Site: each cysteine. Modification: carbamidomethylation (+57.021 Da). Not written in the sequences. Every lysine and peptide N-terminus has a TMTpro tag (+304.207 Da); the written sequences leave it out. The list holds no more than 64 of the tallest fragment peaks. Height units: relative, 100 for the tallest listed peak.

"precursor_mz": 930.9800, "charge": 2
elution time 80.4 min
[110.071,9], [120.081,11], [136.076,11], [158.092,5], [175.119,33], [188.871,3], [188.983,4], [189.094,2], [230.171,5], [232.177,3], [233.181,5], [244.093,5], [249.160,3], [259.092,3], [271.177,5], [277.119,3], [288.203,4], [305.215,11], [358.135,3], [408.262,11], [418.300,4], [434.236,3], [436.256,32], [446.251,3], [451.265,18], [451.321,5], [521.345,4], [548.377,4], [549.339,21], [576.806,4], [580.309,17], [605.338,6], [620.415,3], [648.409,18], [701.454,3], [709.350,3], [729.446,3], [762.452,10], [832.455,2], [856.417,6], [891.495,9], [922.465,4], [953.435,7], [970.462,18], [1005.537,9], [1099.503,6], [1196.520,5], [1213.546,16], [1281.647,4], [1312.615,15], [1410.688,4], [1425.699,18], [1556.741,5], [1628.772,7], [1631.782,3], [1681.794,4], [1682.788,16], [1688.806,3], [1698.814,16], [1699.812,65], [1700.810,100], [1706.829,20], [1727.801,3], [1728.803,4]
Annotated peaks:
175.119 y1 +R
288.203 y2 +L
451.265 y3 +Y
580.309 y4 +E
709.350 y5 +E
856.417 y6 +F
970.462 y7 +N
1099.503 y8 +E
1213.546 y9 +N
1312.615 y10 +V
1425.699 y11 +L
436.256 b1 +M
549.339 b2 +L
648.409 b3 +V
762.452 b4 +N
891.495 b5 +E
1005.537 b6 +N
1281.647 b8 +FE
1410.688 b9 +E
158.092 y1-17
271.177 y2-17
434.236 y3-17
953.435 y7-17
1196.520 y9-17
408.262 a1
521.345 a2
620.415 a3
922.465 parent-17^2
244.093 internal NE
259.092 internal EE
277.119 internal FE
358.135 internal NEN
120.081 immonium F
136.076 immonium Y
305.215 intact tag
Peptide call: MLVNENFEEYLR (very strong, 99%)
PTMs: only the fixed ones; Formula: C77[13C]7H130N18[15N]2O25S; Monoisotopic mass: 1859.9412 Da; Bonds covered: 11 of 11; Observed mass: 1859.945 Da; Order not fixed by the main ion series: none

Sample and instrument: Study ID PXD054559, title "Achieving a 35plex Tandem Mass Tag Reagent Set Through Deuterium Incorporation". The sample was obtained from Homo sapiens. Conditions of this sample: material: cells. Protein digestion was performed with trypsin. Fragmentation type: HCD.